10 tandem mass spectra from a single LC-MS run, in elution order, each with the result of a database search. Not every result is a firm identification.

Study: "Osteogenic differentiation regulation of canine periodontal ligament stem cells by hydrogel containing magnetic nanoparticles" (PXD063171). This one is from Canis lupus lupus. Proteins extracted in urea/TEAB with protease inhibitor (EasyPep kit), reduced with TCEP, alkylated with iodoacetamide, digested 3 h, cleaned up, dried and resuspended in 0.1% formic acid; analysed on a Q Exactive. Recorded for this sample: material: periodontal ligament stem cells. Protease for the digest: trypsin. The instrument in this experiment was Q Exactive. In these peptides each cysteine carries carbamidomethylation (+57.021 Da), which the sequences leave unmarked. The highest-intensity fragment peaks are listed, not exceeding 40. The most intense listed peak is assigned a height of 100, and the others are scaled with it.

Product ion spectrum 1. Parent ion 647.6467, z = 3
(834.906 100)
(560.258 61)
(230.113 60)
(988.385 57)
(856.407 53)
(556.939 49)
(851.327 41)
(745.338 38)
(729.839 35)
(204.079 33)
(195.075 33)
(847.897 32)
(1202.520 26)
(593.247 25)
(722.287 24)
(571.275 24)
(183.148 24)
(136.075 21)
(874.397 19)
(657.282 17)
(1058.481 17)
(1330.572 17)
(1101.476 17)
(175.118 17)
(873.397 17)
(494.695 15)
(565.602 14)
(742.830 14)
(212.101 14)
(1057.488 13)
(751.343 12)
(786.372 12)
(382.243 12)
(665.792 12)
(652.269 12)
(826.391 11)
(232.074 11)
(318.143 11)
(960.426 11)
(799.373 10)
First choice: TQPLK[Carbamyl]QTIHEEGCNSR
Probability: 0.75
Observed mass: 1939.918 Da
Matched peaks: y1+ 175.118, y5+ 593.247, y6+ 722.287, y7+ 851.327, y8+ 988.385, y8++ 494.695, y9+ 1101.476, y10+ 1202.520, y11+ 1330.572, y11++ 665.792, y12++ 751.343, y14++ 856.407, y14+++ 571.275, b2+ 230.113, y11-NH3++ 657.282, y12-NH3++ 742.830, y13-NH3++ 799.373, y14-NH3++ 847.897, b2-H2O+ 212.101, int PLK[Carbamyl] 382.243

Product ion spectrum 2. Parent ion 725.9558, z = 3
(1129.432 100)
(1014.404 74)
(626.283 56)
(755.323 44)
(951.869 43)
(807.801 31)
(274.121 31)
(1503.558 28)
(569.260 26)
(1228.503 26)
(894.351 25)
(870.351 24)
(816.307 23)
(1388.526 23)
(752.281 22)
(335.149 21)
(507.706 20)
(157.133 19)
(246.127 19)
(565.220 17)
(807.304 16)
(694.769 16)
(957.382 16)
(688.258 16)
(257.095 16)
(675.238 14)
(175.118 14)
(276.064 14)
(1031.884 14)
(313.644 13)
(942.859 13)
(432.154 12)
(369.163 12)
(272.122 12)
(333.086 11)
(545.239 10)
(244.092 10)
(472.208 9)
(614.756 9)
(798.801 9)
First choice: LCN[Deamidated]GVQDCVDGSDEGPHCR
Probability: 0.99
Modifications: deamidation on N3 | Formula: C83H130N28O35S3 | Protein: Prolow-density lipoprotein receptor-related protein 1 (LRP1, A0A8C0S9N5) | Protein positions: 91-109 | Observed mass: 2174.846 Da | Residues whose order the peaks leave open: G4-V5
Matched peaks: y1+ 175.118, y2+ 335.149, y3+ 472.208, y4+ 569.260, y5+ 626.283, y5++ 313.644, y6+ 755.323, y7+ 870.351, y8+ 957.382, y9+ 1014.404, y9++ 507.706, y10+ 1129.432, y10++ 565.220, y11+ 1228.503, y11++ 614.756, y12+ 1388.526, y12++ 694.769, y13+ 1503.558, y13++ 752.281, y14++ 816.307, y16++ 894.351, y17++ 951.869, y18++ 1031.884, y18+++ 688.258, b2+ 274.121, b5+ 545.239, y6-H2O++ 369.163, y14-H2O++ 807.304, y14-NH3++ 807.801, y17-H2O++ 942.859, a2+ 246.127, int QD 244.092, int N[Deamidated]GV 272.122, int CN[Deamidated] 276.064, int CN[Deamidated]G 333.086, int CN[Deamidated]GV 432.154

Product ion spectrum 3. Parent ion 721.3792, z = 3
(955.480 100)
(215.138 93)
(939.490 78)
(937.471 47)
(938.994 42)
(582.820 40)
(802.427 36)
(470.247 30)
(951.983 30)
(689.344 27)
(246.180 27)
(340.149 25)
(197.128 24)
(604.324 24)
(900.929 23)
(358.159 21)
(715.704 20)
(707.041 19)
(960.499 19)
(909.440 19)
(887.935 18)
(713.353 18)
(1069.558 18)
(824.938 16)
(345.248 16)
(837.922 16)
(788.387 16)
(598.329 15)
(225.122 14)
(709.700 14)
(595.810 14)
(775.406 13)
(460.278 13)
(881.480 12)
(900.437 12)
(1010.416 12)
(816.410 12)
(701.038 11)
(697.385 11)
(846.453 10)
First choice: EIDLVNRDPK[Carbamyl]HLNDDVVK
Probability: 0.85
Modifications: carbamylation on K10 | Formula: C92H152N28O32 | Protein: Caveolin-1 (CAV1, P33724) | Protein positions: 48-65 | Observed mass: 2161.116 Da | Residues whose order the peaks leave open: E1-I2, L4-D8, P9-K10, N13-D14, V17-K18
Matched peaks: y2+ 246.180, y3+ 345.248, y4+ 460.278, y6+ 689.344, y7+ 802.427, y8+ 939.490, y8++ 470.247, y10++ 604.324, y16++ 960.499, b3+ 358.159, b8+ 955.480, b15++ 909.440, y10-NH3++ 595.810, y13-NH3++ 788.387, y14-NH3++ 837.922, y16-NH3++ 951.983, b2-H2O+ 225.122, b3-H2O+ 340.149, b8-H2O+ 937.471, b15-H2O++ 900.437, b15-NH3++ 900.929, a2+ 215.138, precursor-NH3+++ 715.704

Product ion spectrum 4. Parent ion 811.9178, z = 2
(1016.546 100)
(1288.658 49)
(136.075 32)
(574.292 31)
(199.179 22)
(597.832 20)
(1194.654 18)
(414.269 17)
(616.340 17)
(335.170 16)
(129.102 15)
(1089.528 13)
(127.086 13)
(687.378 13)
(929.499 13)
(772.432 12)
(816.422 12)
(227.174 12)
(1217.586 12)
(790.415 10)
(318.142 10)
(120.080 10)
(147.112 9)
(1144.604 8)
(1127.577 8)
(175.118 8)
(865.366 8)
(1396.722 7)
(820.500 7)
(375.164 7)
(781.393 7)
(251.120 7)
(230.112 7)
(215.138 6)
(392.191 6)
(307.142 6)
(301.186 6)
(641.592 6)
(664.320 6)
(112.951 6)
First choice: YK[Carbamyl]GSQPFGVGLEAAR
Probability: 0.85
Modifications: carbamylation on K2 | Formula: C72H111N21O22 | Protein: Thrombospondin-2 (THBS2, A0A8I3NB75) | Protein positions: 681-695 | Observed mass: 1621.821 Da | Residues whose order the peaks leave open: Y1-K2, P6-F7, G8-V9, G10-A14
Matched peaks: y1+ 175.118, y6+ 616.340, y8+ 772.432, y10+ 1016.546, y11+ 1144.604, y13+ 1288.658, b2+ 335.170, b3+ 392.191, y11-NH3+ 1127.577, b2-NH3+ 318.142, b3-NH3+ 375.164, immonium F 120.080, immonium Y 136.075

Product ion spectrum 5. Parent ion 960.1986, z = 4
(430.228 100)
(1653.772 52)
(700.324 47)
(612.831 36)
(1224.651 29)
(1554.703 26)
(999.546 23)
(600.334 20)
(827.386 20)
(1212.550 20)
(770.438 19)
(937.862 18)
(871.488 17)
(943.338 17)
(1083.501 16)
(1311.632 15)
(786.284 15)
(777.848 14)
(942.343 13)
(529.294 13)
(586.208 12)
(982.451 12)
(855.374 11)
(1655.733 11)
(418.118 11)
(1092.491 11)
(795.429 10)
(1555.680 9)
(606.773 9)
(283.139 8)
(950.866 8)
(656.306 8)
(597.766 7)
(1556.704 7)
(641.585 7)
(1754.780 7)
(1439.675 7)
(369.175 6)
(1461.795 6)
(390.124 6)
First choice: GLRDEEPGQTEVQDVPCCPAAESSPQGATGLAVPDAK picked at isotope +1
Probability: 0.90
Modifications: only the fixed ones | Formula: C158H254N46O61S2 | Observed mass: 3836.765 Da (M+1 peak) | Residues whose order the peaks leave open: G1-E6, P7-Q9, P16-S24, P25-Q26, G27-A28, G30-L31, P34-K37
Matched peaks: y4+ 430.228, y5+ 529.294, y6+ 600.334, y8+ 770.438, y9+ 871.488, y11+ 999.546, y13+ 1224.651, y13++ 612.831, y22++ 1092.491, b6+ 700.324, b9+ 982.451, b10+ 1083.501, b11+ 1212.550, b11++ 606.773, b12+ 1311.632, b12++ 656.306, b13+ 1439.675, b14+ 1554.703, b14++ 777.848, b15+ 1653.772, b15++ 827.386, b11-H2O++ 597.766, int PGQ 283.139, int PAAE 369.175, int PCC 418.118, int PCCPA 586.208

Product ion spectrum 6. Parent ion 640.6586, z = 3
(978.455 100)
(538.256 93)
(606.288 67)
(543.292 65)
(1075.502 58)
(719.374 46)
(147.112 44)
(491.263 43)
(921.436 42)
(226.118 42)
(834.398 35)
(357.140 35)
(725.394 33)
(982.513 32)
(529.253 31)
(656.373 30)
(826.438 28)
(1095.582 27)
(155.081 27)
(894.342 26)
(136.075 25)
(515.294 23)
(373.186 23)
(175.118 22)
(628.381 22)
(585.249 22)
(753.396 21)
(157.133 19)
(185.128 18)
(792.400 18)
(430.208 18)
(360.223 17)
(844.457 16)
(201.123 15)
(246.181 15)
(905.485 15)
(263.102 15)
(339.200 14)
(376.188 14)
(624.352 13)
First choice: LPQFGISTPGSDLDMNVK picked at isotope +1
Probability: 0.99
Modifications: none | Formula: C84H135N21O28S | Protein: AHNAK nucleoprotein (AHNAK, A0A8C0MJ24) | Protein positions: 5654-5671 | Observed mass: 1918.954 Da (M+1 peak) | Residues whose order the peaks leave open: L1-Q3, F4-G5, S7-T8
Matched peaks: y1+ 147.112, y2+ 246.181, y3+ 360.223, y4+ 491.263, y5+ 606.288, y6+ 719.374, y7+ 834.398, y8+ 921.436, y9+ 978.455, y10+ 1075.502, y10++ 538.256, b3+ 339.200, b5+ 543.292, b6+ 656.373, b8+ 844.457, y10-H2O++ 529.253, b7-H2O+ 725.394, b8-H2O+ 826.438, a5+ 515.294, a6+ 628.381, int PG 155.081, int IS 201.123, int PQ 226.118, int PGSD 357.140, int PQF 373.186, int PQFG 430.208, int PGSDLD 585.249

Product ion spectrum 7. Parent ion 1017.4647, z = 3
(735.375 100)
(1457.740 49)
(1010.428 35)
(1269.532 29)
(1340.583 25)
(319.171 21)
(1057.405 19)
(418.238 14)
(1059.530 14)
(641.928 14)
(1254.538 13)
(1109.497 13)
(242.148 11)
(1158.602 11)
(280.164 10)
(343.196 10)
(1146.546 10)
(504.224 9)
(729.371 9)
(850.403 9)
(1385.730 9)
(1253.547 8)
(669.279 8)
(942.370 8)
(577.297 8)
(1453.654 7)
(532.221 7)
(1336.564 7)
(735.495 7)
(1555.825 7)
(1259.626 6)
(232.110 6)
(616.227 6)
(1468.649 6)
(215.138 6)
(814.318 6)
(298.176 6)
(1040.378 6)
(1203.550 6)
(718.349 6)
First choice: QFAGSCYQDPVTLQLACVCDPGYVGSR picked at isotope +2
Probability: 0.99
Modifications: only the fixed ones | Formula: C130H198N36O43S3 | Protein: Laminin subunit beta-1 (LAMB1, A0A8C0PGS7) | Protein positions: 1069-1095 | Observed mass: 3049.372 Da (M+2 peak) | Residues whose order the peaks leave open: Q1-Y7, P10-V11, T12-Q14, P21-Y23, G25-R27
Matched peaks: y3+ 319.171, y4+ 418.238, y7+ 735.375, y8+ 850.403, y9+ 1010.428, y10+ 1109.497, y11+ 1269.532, y12+ 1340.583, y13+ 1453.654, b7+ 814.318, b8+ 942.370, b9+ 1057.405, b11+ 1253.547, y7-NH3+ 718.349, b9-NH3+ 1040.378, b12-H2O+ 1336.564, int TL 215.138, int LQ 242.148, int PVT-H2O 280.164, int PVT 298.176, int TLQ 343.196

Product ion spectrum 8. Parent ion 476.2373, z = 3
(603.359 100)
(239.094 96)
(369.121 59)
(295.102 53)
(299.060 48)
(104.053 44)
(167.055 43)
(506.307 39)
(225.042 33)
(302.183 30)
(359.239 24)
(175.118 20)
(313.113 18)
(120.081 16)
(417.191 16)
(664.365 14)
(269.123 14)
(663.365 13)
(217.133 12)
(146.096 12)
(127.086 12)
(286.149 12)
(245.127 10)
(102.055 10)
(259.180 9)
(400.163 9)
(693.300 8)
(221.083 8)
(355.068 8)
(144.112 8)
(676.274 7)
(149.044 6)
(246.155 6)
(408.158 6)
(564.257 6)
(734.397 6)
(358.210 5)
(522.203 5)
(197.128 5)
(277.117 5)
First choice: K[Carbamyl]NMFEMPFLAR
Probability: 0.55
Also possible: [Carbamyl]-KNMFEMPFLAR - 0.35
Observed mass: 1425.690 Da
Matched peaks, taking the likeliest candidate: y1+ 175.118, y2+ 246.155, y3+ 359.239, y4+ 506.307, y5+ 603.359, y5++ 302.183, y6+ 734.397, b2+ 286.149, b3+ 417.191, b4+ 564.257, b5+ 693.300, b2-NH3+ 269.123, b3-NH3+ 400.163, b5-NH3+ 676.274, a1+ 144.112, int PF-CO 217.133, int PF 245.127, int FE 277.117, int PFL 358.210, int MFE 408.158, int NMFE 522.203, immonium E 102.055, immonium M 104.053, immonium F 120.081

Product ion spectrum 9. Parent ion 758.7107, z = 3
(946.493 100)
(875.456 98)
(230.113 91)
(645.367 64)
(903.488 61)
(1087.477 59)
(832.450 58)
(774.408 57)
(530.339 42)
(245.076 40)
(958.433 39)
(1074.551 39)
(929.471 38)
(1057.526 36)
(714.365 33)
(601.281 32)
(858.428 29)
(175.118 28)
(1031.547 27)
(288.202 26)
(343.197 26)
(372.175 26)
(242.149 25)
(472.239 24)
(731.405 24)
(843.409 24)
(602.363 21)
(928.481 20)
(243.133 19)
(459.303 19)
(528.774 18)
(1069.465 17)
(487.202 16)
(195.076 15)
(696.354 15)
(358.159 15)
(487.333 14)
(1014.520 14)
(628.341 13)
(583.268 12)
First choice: TQLEELEDELQATEDAK[Carbamyl]LR
Probability: 0.90
Modifications: carbamylation on K17 | Formula: C94H156N26O39 | Observed mass: 2273.110 Da | Residues whose order the peaks leave open: T1-Q2
Matched peaks: y1+ 175.118, y2+ 288.202, y3+ 459.303, y4+ 530.339, y5+ 645.367, y6+ 774.408, y7+ 875.456, y8+ 946.493, y9+ 1074.551, b2+ 230.113, b3+ 343.197, b4+ 472.239, b5+ 601.281, b6+ 714.365, b7+ 843.409, b8+ 958.433, b9+ 1087.477, y5-NH3+ 628.341, y7-NH3+ 858.428, y8-H2O+ 928.481, y8-NH3+ 929.471, y9-NH3+ 1057.526, y9-H2O++ 528.774, b5-H2O+ 583.268, b6-H2O+ 696.354, b9-H2O+ 1069.465, int QL 242.149, int LE 243.133, int ED 245.076, int LED 358.159, int LEE 372.175, int ELED 487.202

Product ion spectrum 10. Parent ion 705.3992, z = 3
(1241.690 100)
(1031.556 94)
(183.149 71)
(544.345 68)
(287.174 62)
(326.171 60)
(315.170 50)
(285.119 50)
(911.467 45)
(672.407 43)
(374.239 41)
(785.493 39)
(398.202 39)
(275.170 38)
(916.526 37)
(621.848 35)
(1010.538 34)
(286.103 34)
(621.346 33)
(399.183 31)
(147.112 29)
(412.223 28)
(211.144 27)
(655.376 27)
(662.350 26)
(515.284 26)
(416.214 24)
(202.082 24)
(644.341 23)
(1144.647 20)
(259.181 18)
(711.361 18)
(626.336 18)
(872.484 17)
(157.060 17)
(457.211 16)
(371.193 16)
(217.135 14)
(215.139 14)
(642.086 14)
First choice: NSTIVFPLPIDMLQGIVGAK picked at isotope +1
Probability: 0.99
Modifications: none | Formula: C97H161N23O27S | Observed mass: 2113.176 Da (M+1 peak) | Residues whose order the peaks leave open: N1-S2, T3-I4, P7-L8, G15-I16, G18-A19
Matched peaks: y1+ 147.112, y3+ 275.170, y4+ 374.239, y6+ 544.345, y7+ 672.407, y8+ 785.493, y9+ 916.526, y10+ 1031.556, y11+ 1144.647, y12+ 1241.690, y12++ 621.346, b2+ 202.082, b4+ 416.214, b5+ 515.284, b6+ 662.350, b8+ 872.484, y7-NH3+ 655.376, b3-H2O+ 285.119, b3-NH3+ 286.103, b4-H2O+ 398.202, b4-NH3+ 399.183, b6-H2O+ 644.341, int PL-CO 183.149, int PL 211.144, int TI 215.139, int PID 326.171, int PIDM 457.211, y12++ isotope 621.848